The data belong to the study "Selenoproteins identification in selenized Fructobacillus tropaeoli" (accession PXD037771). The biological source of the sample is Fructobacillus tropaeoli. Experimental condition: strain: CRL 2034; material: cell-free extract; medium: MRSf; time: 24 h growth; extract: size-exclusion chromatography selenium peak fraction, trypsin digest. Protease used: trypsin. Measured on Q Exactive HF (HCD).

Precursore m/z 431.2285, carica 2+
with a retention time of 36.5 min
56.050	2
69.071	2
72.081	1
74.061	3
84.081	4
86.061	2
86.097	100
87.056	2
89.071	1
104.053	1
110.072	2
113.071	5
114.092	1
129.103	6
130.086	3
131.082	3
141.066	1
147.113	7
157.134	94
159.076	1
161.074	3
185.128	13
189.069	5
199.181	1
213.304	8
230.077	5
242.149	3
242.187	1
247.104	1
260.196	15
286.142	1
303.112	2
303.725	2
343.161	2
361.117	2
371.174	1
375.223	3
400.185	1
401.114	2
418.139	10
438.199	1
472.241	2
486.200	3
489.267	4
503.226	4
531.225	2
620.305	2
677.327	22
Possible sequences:
* AIGMNDLK: 0.99
Molecular formula: C36H64N10O12S | Calculated mass: 860.4426 Da | Mass error: -0.2 ppm | Share of listed intensity explained: 85% | Source protein: Elongation factor P (efp, A0A3F3H0B9) | Species: Fructobacillus tropaeoli | Stretches of unproven order: A1-I2
Identified fragments: y1 = 147.113 | y2 = 260.196 | y3 = 375.223 | y4 = 489.267 | y5 = 620.305 | y6 = 677.327 | b2 = 185.128 | b3 = 242.149 | y1-H2O = 129.103 | y1-NH3 = 130.086 | y2-H2O = 242.187 | y4-NH3 = 472.241 | a2 = 157.134 | internal GM-CO = 161.074 | internal GM = 189.069 | internal ND = 230.077 | internal GMN = 303.112 | internal NDL = 343.161 | internal MND = 361.117 | internal GMND = 418.139 | imm. K-NH3 = 84.081 | imm. L/I = 86.097 | imm. N = 87.056 | imm. M = 104.053